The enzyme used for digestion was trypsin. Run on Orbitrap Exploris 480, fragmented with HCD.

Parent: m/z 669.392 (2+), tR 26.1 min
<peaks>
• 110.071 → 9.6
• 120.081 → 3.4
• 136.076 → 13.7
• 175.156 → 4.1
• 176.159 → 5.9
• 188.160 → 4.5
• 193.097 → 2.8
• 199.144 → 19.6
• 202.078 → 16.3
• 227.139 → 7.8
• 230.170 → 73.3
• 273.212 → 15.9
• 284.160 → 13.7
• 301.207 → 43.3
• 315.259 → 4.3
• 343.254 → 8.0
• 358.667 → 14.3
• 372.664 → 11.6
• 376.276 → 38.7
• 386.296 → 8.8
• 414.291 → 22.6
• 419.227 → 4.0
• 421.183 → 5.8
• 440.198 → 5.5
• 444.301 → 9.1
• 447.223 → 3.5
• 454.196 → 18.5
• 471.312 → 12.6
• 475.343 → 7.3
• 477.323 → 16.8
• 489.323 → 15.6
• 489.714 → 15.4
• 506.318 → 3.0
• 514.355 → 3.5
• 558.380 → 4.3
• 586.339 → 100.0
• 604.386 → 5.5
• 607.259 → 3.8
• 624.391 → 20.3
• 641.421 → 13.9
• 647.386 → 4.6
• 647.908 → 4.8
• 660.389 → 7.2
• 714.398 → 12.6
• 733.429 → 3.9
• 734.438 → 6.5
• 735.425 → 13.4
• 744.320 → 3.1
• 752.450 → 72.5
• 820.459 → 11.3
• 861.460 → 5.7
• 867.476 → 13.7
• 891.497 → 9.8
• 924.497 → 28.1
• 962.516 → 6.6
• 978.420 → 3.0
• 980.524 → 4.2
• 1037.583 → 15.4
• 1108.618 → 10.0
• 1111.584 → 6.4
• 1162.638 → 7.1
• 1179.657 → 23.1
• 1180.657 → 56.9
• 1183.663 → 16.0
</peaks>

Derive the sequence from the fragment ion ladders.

The 2+ precursor ion, m/z 669.392, has neutral mass 1336.769 Da.

y series, read from the C-terminus, beginning at water plus a proton (19.018):
y1 376.276: +357.258 = K(+229.16)
y2 477.323: +101.047 = T
y3 624.391: +147.068 = F
y4 752.450: +128.059 = Q
y5 867.476: +115.026 = maybe D
y6 924.497: +57.021 = G
y7 1037.583: +113.086 = L/I
Subtract the last y ion from the whole peptide (MH+): 300.19 = A with the terminal +229.16

Reading the b ions from the N-terminus, with a proton (1.007) as the start:
b1 301.207: +300.200 = A with the terminal +229.16
b2 414.291: +113.084 = L/I
b3 471.312: +57.021 = G
b4 586.339: +115.027 = maybe D
b5 714.398: +128.059 = Q
b6 861.460: +147.062 = F
b7 962.516: +101.056 = T
Gap between the last b ion and the whole peptide (MH+, less water): 357.25 = K(+229.16)

What the steps support is [TMT6plex]-ALG<115.027>QFTK[TMT6plex]; they leave the rest open. Leu and Ile weigh the same, so both are written L.

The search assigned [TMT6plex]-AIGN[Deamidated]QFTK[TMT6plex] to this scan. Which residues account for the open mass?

The gap of 115.027 is N[Deamidated], calculated 115.027.
The whole peptide comes to 1336.776 Da, against 1336.769 measured.

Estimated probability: 99%
Ion assignments: [(376.276, "y1"), (477.323, "y2"), (624.391, "y3"), (752.450, "y4"), (867.476, "y5"), (924.497, "y6"), (1037.583, "y7"), (301.207, "b1"), (414.291, "b2"), (471.312, "b3"), (586.339, "b4"), (714.398, "b5"), (861.460, "b6"), (962.516, "b7"), (734.438, "y4-H2O"), (735.425, "y4-NH3"), (273.212, "a1"), (386.296, "a2"), (660.389, "precursor-H2O^2"), (120.081, "imm(F)"), (230.170, "whole tag")]